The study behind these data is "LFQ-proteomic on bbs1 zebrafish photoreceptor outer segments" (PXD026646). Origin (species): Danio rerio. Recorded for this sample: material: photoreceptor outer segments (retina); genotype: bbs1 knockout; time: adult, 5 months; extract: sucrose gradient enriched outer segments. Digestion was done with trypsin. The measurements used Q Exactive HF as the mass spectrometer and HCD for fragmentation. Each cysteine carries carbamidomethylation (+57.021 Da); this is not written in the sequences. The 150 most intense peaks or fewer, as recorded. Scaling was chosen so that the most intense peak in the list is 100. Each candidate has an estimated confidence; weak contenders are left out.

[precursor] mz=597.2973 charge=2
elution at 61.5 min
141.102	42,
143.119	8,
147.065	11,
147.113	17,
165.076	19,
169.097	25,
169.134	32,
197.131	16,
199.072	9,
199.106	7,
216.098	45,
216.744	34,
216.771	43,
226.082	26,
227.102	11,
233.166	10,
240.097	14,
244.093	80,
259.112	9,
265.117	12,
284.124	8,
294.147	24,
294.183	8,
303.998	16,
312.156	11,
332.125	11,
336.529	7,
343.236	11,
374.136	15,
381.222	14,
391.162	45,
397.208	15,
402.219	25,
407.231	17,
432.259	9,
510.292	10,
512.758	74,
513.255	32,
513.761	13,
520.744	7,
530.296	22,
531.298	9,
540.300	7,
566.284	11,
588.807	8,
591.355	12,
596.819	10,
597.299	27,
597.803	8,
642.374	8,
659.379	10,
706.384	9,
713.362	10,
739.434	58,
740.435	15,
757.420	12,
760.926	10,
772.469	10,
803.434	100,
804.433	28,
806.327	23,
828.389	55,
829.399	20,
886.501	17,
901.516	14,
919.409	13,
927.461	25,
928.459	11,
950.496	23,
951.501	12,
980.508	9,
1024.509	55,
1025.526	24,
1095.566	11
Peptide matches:
1. NEFPDAIIM(ox)K (confidence 99%)
Elemental formula: C53H84N12O17S
Theoretical neutral mass: 1192.5798 Da
Intensity explained: 42%
Cleavages seen: 7 of 9
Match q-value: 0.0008
Source protein: NADH dehydrogenase [ubiquinone] 1 alpha subcomplex subunit 9, mitochondrial (ndufa9a, A8E515)
Position in protein: 195-204
Organism: Danio rerio
Neutral mass: 1192.580 Da
Residues the ladder does not order: N1-E2, A6-I7
Assigned peaks: 147.113: y1 | 216.098: a2 | 226.082: b2-18 | 244.093: b2 | 284.124: int(PDA) | 294.147: y2 | 343.236: y3-64 | 374.136: b3-17 | 391.162: b3 | 397.208: int(PDAI) | 402.219: y7^2 | 407.231: y3 | 510.292: int(PDAII) | 591.355: y5 | 597.299: precursor^2 | 597.803: precursor^2 M+1 | 706.384: y6 | 739.434: y7-64 | 740.435: y7-64 M+1 | 803.434: y7 | 804.433: y7 M+1 | 886.501: y8-64 | 950.496: y8 | 951.501: y8 M+1